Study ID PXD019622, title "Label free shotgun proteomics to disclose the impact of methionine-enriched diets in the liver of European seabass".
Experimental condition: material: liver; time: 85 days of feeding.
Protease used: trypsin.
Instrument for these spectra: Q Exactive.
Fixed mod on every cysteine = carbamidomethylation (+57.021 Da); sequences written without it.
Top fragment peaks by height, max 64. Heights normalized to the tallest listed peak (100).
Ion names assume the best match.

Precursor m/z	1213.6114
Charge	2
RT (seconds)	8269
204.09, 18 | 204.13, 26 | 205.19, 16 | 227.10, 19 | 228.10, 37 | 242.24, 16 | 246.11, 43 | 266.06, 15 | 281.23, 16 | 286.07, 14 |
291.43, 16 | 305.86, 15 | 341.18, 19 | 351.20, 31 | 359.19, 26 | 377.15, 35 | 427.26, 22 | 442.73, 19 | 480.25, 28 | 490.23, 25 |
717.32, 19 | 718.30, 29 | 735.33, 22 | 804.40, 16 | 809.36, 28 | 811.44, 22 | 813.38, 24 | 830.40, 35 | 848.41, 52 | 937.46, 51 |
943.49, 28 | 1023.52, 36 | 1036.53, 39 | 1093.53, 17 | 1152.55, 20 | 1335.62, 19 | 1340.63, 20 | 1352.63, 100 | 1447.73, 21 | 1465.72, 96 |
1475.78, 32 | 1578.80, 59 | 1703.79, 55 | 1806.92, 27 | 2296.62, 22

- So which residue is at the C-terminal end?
  Residue: lysine (K).

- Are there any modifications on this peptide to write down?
  Nope.

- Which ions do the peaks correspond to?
  204.13 y2; 228.10 b3-H2O; 246.11 b3; 341.18 b4-H2O; 351.20 y3; 359.19 b4; 377.15 internal FDN; 480.25 y4; 490.23 internal IFDN; 717.32 b7-H2O; 718.30 b7-NH3; 735.33 b7; 809.36 y7; 830.40 b8-H2O; 848.41 b8; 937.46 y8; 943.49 b9-H2O; 1036.53 y9; 1352.63 y12; 1465.72 y13; 1578.80 y14

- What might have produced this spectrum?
  SGTIFDNLLISNDVKEAEEFGK (confident, 99%)

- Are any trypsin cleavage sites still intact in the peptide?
  The peptide has 1, after K15.

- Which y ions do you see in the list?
  y2, y3, y4, y7, y8, y9, y12, y13 and y14.

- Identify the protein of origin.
  Calreticulin (LOC127350813, A0A8C4GYM3), residues 325 to 346; it is shared, with other genes numbering 1.

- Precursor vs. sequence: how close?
  The theoretical value, m/z 1213.6079, yields a relative error of +2.9 ppm.